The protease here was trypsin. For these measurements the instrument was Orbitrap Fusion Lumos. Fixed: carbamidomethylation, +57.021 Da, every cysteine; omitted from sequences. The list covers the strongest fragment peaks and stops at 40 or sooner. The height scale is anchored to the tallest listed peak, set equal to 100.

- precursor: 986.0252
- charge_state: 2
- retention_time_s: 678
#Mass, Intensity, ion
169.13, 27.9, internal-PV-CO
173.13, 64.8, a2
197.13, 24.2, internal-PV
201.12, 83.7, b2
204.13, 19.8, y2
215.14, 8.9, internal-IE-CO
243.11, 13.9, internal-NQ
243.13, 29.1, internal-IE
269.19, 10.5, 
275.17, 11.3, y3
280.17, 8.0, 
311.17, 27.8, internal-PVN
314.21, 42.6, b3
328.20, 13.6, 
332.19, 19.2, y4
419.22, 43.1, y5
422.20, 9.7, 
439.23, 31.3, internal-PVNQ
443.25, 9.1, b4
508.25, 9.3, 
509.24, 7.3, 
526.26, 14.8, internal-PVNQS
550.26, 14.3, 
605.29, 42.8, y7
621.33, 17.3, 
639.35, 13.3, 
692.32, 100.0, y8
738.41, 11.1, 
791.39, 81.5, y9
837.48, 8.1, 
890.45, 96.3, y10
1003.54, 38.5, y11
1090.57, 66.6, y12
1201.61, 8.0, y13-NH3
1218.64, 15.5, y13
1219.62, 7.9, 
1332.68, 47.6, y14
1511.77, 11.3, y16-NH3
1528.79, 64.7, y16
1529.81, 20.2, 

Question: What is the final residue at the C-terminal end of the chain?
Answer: That is lysine (K).

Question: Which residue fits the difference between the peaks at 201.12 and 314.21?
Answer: The interval measures 113.09 and matches leucine or isoleucine (L/I), residue mass 113.08.

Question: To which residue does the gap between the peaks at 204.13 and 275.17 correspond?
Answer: The gap is 71.04, which matches alanine (A), residue mass 71.04.

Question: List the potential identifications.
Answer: SLIEPVNQSIVVSGESGAGK
Confidence: confident, 99%

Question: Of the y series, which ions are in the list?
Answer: y2, y3, y4, y5, y7, y8, y9, y10, y11, y12, y13, y14 and y16.

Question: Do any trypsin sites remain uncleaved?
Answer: The peptide contains none.

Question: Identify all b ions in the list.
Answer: b2, b3 and b4.

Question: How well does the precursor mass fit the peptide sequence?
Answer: The mass error is +1.9 ppm, as the calculated m/z is 986.0233.